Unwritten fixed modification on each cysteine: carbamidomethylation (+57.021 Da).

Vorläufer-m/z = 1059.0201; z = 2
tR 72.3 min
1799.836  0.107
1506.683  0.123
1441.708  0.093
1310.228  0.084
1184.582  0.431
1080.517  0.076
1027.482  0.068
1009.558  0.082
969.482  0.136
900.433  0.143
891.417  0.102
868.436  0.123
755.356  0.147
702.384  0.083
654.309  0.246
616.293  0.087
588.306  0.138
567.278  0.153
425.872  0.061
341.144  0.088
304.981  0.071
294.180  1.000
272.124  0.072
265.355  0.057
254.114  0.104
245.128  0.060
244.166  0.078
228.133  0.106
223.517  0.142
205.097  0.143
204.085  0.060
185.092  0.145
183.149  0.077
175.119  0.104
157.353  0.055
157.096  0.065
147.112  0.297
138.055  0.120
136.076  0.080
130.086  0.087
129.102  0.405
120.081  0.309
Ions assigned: 120.081 (immonium F), 129.102 (y1-H2O), 130.086 (y1-NH3), 147.112 (y1), 157.096 (internal PS-CO), 185.092 (internal PS), 205.097 (b2), 254.114 (internal PSS-H2O), 272.124 (internal PSS), 294.180 (y2), 567.278 (y5), 654.309 (y6), 755.356 (y7), 868.436 (y8), 891.417 (y18-H2O^2+), 900.433 (y18^2+), 969.482 (y9), 1080.517 (y10-NH3), 1184.582 (y11), 1441.708 (y14), 1799.836 (y18)
Possible peptides: {"FGIPSSSSGLSQTLTSTGN[+0.9840]FK": "secure"}
Modifications: deamidation on N19 | Monoisotopic mass: 2116.0324 Da | Bond coverage: 11 of 20 | Protein match: Nuclear pore complex protein Nup153 (Nup153, E9Q3G8) | Order not shown by the fragments: F1-G2, P4-S7, S8-L10, S11-Q12, T17-N19

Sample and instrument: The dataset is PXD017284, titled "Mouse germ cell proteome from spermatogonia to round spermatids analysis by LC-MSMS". Taxonomy: Mus musculus. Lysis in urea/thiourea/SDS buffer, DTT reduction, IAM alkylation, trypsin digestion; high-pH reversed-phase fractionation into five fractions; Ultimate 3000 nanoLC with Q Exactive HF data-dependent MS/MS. Sample details: material: male germ cells; fraction: fraction 4. Cleavage enzyme: trypsin. Spectra from Q Exactive HF, fragmentation method HCD.